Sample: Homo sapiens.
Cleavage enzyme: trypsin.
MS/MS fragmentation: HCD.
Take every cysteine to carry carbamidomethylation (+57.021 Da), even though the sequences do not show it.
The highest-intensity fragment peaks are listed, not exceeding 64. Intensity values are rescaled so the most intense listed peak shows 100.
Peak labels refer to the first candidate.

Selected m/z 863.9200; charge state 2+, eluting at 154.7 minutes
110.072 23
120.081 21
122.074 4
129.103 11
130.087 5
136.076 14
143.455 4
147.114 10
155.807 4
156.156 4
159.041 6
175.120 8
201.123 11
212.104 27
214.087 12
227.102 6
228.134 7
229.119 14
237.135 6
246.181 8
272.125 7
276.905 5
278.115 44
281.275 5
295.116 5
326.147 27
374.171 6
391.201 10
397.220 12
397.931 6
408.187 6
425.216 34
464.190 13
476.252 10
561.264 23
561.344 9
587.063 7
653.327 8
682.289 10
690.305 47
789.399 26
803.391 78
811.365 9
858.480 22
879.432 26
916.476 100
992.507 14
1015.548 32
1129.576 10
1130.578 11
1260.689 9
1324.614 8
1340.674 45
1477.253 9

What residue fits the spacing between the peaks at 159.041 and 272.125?
Between the peaks lies a gap of 113.084, matching leucine or isoleucine (L/I), for which the residue mass is 113.084.

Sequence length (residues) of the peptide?
Residues: 14.

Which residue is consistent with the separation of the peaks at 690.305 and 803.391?
The observed gap, 113.086, agrees with the residue mass of leucine or isoleucine (L/I), 113.084.

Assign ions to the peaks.
  159.041 b(1)
  175.120 y(1)
  201.123 LD-CO internal
  212.104 PN internal
  229.119 LD internal
  272.125 b(2)
  326.147 PNN internal
  425.216 PNNV internal
  561.264 y(4)
  690.305 y(5)
  803.391 y(6)
  811.365 b(7)
  916.476 y(7)
  1015.548 y(8)
  1129.576 y(9)
  1130.578 y(9) isotope
  1340.674 y(11)

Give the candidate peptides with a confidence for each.
1) [+43.0058]-DLDPNNVIIEQEER 0.99